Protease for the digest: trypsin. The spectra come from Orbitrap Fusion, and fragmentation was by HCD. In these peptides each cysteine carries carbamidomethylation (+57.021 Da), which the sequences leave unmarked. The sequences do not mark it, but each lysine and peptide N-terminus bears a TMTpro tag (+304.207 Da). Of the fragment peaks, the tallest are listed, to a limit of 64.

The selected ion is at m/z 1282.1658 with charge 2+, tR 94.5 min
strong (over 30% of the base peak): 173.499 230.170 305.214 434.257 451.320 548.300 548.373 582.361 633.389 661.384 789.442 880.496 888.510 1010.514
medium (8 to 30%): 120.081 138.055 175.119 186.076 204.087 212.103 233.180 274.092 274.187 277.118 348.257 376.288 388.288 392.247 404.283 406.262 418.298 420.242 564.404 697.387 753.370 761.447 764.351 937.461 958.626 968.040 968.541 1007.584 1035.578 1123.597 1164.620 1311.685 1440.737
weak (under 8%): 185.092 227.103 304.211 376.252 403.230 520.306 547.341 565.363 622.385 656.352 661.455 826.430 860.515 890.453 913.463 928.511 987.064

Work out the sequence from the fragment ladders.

The precursor at m/z 1282.1658, charge 2+, has a neutral mass of 2562.317 Da.

The y series goes from the C-terminus, and its starting value is water plus a proton (19.018):
y1 451.320: +432.302 = K(+304.21)
y2 582.361: +131.041 = M
y3 697.387: +115.026 = D
y4 826.430: +129.043 = E
y5 913.463: +87.033 = S
y6 1010.514: +97.051 = P
y7 1123.597: +113.083 = L/I
The last y ion falls 1439.73 short of MH+, which corresponds to residues not identified by this step

The b series goes from the N-terminus, and its starting value is a proton (1.007):
b1 434.257: +433.250 = E with the terminal +304.21
b2 548.300: +114.043 = N
b3 661.384: +113.084 = L/I
b4 789.442: +128.058 = Q
b5 888.510: +99.068 = V
b6 1035.578: +147.068 = F
b7 1164.620: +129.042 = E
b8 1311.685: +147.065 = F
b9 1440.737: +129.052 = E

Assigned peptide ENIQVFEFELPSEDMK, theoretical mass 2562.317 Da. These steps cannot tell L from I.

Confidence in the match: 0.99
What each peak is:
451.320,y1
1010.514,y6
789.442,b4
305.214,cleaved tag
888.510,b5
548.300,b2
434.257,b1
661.384,b3
633.389,a3
582.361,y2
1164.620,b7
1440.737,b9
1123.597,y7
406.262,a1
1035.578,b6
277.118,internal FE
761.447,a4
697.387,y3
1311.685,b8
1007.584,a6
120.081,F immonium
913.463,y5
826.430,y4
520.306,a2
185.092,internal PS
860.515,a5